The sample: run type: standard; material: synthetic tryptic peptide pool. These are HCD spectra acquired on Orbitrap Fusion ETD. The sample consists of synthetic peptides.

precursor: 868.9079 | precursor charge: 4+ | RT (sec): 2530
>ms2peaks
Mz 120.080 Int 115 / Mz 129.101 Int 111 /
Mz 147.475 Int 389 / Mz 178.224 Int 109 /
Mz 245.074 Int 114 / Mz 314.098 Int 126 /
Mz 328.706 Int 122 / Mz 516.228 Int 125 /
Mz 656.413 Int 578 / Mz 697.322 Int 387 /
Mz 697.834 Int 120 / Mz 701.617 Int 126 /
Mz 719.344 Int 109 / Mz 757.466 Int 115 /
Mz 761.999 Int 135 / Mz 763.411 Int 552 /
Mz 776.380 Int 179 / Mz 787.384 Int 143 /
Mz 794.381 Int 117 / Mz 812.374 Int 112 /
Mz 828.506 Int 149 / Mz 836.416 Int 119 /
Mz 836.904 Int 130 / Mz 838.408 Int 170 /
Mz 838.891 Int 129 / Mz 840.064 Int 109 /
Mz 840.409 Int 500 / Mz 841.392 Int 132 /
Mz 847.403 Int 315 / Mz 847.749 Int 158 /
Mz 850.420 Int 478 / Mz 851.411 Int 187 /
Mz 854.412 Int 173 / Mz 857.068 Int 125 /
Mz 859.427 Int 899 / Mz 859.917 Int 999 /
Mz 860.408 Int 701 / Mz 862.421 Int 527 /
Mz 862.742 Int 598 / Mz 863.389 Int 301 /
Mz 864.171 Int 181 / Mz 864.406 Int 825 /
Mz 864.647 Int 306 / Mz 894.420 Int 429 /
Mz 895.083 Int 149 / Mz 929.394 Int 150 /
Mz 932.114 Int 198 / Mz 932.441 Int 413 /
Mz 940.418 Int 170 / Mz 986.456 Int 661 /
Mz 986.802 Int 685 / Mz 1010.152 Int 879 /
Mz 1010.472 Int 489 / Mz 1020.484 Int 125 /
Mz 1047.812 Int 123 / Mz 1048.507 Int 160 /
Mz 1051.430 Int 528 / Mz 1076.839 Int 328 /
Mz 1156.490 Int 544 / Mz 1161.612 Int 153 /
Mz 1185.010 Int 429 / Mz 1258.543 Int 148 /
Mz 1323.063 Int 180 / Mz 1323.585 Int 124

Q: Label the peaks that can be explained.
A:
  656.413 y6
  328.706 y6²⁺
  757.466 y7 +T
  828.506 y8 +A
  1161.612 y11 +GFE
  794.381 y20³⁺
  840.064 y21³⁺ +H
  894.420 y22³⁺ +Y
  932.114 y23³⁺ +I
  986.456 y24³⁺ +Y
  1010.152 y25³⁺ +A
  1076.839 y27³⁺ +SL
  245.074 b2 +DE
  516.228 b5 +SLA
  1051.430 b16²⁺
  1156.490 b18²⁺ +PI
  1185.010 b19²⁺ +G
  1258.543 b20²⁺ +F
  1323.063 b21²⁺ +E
  1047.812 b26³⁺
  129.101 y1-H2O
  314.098 b3-H2O
  864.406 p-H2O⁴⁺
  864.647 p-NH3⁴⁺
  120.080 imm. F
  932.441 y23³⁺+i
  986.802 y24³⁺+i
  1010.472 y25³⁺+i
  1323.585 b21²⁺+i

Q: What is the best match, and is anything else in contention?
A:
1) DESLAYIYHC(+57.02)QNHYFC(+57.02)PIGFEATPVKANK (99%)

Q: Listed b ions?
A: b2, b5, b16, b18, b19, b20, b21 and b26.

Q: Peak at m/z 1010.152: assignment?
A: m/z 1010.152 is assigned as y25³⁺, that is, the last 25 residues (AYIYHCQNHYFCPIGFEATPVKANK), charge 3+.

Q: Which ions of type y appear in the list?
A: y6, y7, y8, y11, y20, y21, y22, y23, y24, y25 and y27.

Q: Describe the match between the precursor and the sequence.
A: The calculated value is m/z 868.9077, and the resulting error is +0.2 ppm.